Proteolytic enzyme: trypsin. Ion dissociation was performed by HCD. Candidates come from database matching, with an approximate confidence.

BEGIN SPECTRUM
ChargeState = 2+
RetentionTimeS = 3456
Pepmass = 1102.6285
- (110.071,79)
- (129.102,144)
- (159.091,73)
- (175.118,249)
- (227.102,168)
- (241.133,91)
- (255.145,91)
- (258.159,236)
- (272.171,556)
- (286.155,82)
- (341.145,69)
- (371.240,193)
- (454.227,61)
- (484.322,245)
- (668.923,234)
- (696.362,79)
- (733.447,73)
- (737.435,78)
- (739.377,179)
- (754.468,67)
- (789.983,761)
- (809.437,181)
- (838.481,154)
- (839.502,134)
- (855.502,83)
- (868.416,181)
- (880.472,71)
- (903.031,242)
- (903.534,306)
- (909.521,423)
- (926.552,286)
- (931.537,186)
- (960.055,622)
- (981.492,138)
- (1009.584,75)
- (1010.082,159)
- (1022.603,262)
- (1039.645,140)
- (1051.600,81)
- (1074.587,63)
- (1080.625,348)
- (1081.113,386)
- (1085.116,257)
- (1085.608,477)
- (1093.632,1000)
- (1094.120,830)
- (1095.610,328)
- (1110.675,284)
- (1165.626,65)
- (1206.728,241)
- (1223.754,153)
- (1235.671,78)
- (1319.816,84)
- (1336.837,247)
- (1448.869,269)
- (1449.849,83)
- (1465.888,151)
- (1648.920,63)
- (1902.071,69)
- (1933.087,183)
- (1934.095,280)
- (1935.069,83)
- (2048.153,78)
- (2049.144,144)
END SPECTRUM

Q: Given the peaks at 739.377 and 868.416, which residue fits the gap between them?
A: Observed 129.039, residue mass 129.043, matched to glutamate (E).

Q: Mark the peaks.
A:
m/z 175.12: y1 +R
m/z 272.17: y2 +P
m/z 371.24: y3 +V
m/z 484.32: y4 +I
m/z 754.47: y7 +GGR
m/z 855.50: y8 +T
m/z 926.55: y9 +A
m/z 1039.65: y10 +I
m/z 1110.68: y11 +A
m/z 1223.75: y12 +I
m/z 1336.84: y13 +L
m/z 668.92: y13^2
m/z 1465.89: y14 +E
m/z 733.45: y14^2
m/z 789.98: y15^2 +I
m/z 903.03: y17^2 +PE
m/z 931.54: y18^2 +G
m/z 960.06: y19^2 +G
m/z 1009.58: y20^2 +V
m/z 286.16: b2 +WV
m/z 739.38: b7
m/z 868.42: b8 +E
m/z 981.49: b9 +L
m/z 1165.63: b11 +IA
m/z 1933.09: b19
m/z 255.15: y2-NH3
m/z 737.44: y7-NH3
m/z 838.48: y8-NH3
m/z 909.52: y9-NH3
m/z 1022.60: y10-NH3
m/z 1206.73: y12-NH3
m/z 1319.82: y13-NH3
m/z 1448.87: y14-NH3
m/z 1902.07: y19-NH3
m/z 258.16: a2
m/z 1093.63: precursor-H2O^2
m/z 1094.12: precursor-NH3^2
m/z 227.10: internal PE
m/z 341.15: internal GGPE
m/z 159.09: W immonium
m/z 903.53: y17^2 13C
m/z 1010.08: y20^2 13C
m/z 1934.10: b19 13C

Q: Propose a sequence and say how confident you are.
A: {"WVGGPEIELIAIATGGRIVPR": 0.99}

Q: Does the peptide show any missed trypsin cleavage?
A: Missed cleavage count: 1; located after R17.

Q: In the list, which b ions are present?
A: b2, b7, b8, b9, b11 and b19.

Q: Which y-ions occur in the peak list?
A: y1, y2, y3, y4, y7, y8, y9, y10, y11, y12, y13, y14, y15, y17, y18, y19 and y20.

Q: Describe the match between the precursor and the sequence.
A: That is an error of -2.4 ppm, since the calculated m/z is 1102.6311.